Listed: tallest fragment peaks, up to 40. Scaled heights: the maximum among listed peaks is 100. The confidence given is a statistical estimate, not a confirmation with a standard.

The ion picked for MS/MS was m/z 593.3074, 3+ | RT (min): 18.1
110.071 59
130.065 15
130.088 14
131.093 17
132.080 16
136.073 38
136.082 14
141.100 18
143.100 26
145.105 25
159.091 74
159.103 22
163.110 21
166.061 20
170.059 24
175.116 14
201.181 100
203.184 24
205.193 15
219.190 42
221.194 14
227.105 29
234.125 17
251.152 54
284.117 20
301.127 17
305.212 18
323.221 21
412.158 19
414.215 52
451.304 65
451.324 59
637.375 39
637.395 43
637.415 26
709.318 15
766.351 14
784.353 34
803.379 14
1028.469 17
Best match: IHYETTGPEIWK(itraq8)
How sure: good
Chemical formula: C76[13C]7H124N19[15N]O23 | Mass error: -19.6 ppm | Matched intensity: 38% | Cleavages seen: 5 of 11 | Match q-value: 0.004
Labelled peaks:
110.07  imm(H)
136.07  imm(Y)
159.09  imm(W)
251.15  b2+
305.21  intact tag
414.22  b3+
451.32  y1+
637.40  y2+
784.35  b7-H2O+
1028.47  b9+

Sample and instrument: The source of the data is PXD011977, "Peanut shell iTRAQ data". The origin of the sample is Arachis hypogaea. Conditions of this sample: run type: fraction series; material: shell; extract: high-pH reversed-phase peptide fraction; itraq channels: mixed treatment conditions. Peptides were generated by digestion with trypsin. Acquisition was done on TripleTOF 5600.